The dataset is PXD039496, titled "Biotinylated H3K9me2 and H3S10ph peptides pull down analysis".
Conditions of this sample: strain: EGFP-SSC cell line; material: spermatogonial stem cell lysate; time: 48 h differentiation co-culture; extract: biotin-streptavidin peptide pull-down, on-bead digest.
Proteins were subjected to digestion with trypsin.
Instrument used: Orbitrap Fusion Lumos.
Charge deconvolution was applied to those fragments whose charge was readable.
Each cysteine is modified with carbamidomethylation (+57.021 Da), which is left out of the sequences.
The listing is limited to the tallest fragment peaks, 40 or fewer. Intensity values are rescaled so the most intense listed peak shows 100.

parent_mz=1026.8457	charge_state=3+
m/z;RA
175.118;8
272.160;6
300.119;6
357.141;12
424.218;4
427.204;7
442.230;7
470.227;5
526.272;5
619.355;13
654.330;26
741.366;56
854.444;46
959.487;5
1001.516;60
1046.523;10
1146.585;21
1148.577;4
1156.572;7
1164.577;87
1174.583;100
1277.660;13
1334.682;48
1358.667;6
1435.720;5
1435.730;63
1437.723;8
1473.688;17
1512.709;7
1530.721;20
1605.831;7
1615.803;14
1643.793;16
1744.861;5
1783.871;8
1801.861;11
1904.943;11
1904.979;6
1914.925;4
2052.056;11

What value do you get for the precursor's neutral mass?
3077.515 Da = 3 × (m/z − 1.00728).

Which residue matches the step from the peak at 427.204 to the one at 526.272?
The gap equals 99.068 and corresponds to valine (V), which has a residue mass of 99.068.

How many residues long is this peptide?
A total of 28 residues.

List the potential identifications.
{"FTTIRPNESQPSDGITGLYFLSGAVHDR": "very strong"}

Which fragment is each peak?
ion	m/z
y1	175.118
int(GIT)	272.160
int(PSD)	300.119
int(PSDG)	357.141
y3	427.204
y4	526.272
b5	619.355
y6	654.330
y7	741.366
y8	854.444
b8	959.487
y9	1001.516
b9	1046.523
a10	1146.585
b10-H2O	1156.572
y10	1164.577
b10	1174.583
y11	1277.660
y12	1334.682
b12	1358.667
y13	1435.730
b13	1473.688
b14-H2O	1512.709
b14	1530.721
y15	1605.831
a15	1615.803
b15	1643.793
b16	1744.861
b17-H2O	1783.871
b17	1801.861
y18	1904.943

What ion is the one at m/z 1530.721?
That peak, m/z 1530.721, is b14: the first 14 residues (FTTIRPNESQPSDG), charge 1+.

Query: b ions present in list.
b5, b8, b9, b10, b12, b13, b14, b15, b16 and b17.

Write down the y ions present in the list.
y1, y3, y4, y6, y7, y8, y9, y10, y11, y12, y13, y15 and y18.

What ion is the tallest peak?
The ion observed at m/z 1174.583 is b10. It represents the first 10 residues (FTTIRPNESQ), charge 1+.